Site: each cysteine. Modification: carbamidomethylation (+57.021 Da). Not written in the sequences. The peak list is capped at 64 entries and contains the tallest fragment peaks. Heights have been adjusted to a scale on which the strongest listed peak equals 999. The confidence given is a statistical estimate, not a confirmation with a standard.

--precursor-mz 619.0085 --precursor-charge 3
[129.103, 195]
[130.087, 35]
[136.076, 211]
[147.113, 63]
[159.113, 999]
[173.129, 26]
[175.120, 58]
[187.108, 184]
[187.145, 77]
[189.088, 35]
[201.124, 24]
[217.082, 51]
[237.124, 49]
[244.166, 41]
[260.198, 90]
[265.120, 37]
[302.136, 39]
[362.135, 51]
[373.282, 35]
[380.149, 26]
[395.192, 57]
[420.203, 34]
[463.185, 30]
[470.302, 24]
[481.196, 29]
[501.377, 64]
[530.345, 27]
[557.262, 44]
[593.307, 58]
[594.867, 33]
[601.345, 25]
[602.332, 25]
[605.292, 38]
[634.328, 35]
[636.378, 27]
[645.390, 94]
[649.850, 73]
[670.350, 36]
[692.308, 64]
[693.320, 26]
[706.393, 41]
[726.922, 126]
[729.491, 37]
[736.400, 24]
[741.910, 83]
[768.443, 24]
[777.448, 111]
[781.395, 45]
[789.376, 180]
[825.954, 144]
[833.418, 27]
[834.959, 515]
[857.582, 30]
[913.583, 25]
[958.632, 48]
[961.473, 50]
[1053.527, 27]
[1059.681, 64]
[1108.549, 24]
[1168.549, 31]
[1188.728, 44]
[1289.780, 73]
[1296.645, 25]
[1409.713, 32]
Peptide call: SVDTYTETTKIDKLLK, confident
PTMs: none | Calculated monoisotopic mass: 1853.9986 Da | Explained intensity: 74% | Bond coverage: 13 of 15 | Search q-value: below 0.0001 | Residues the ladder does not order: S1-V2, I11-D12
Fragment ions: 147.113 y1 | 260.198 y2 | 373.282 y3 | 187.145 y3 2+ | 501.377 y4 | 729.491 y6 | 857.582 y7 | 958.632 y8 | 1059.681 y9 | 530.345 y9 2+ | 1188.728 y10 | 594.867 y10 2+ | 1289.780 y11 | 645.390 y11 2+ | 726.922 y12 2+ | 777.448 y13 2+ | 834.959 y14 2+ | 187.108 b2 | 302.136 b3 | 129.103 y1-H2O | 130.087 y1-NH3 | 636.378 y11-H2O 2+ | 768.443 y13-H2O 2+ | 825.954 y14-H2O 2+ | 159.113 a2 | 189.088 int DT-CO | 217.082 int DT | 237.124 int TY-CO | 265.120 int TY | 362.135 int DTY-H2O | 380.149 int DTY | 470.302 int IDKL | 481.196 int DTYT | 136.076 imm Y

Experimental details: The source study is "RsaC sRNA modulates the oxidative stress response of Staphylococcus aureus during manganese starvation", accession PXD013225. The material is from Staphylococcus aureus. Peptides were produced with trypsin as the protease.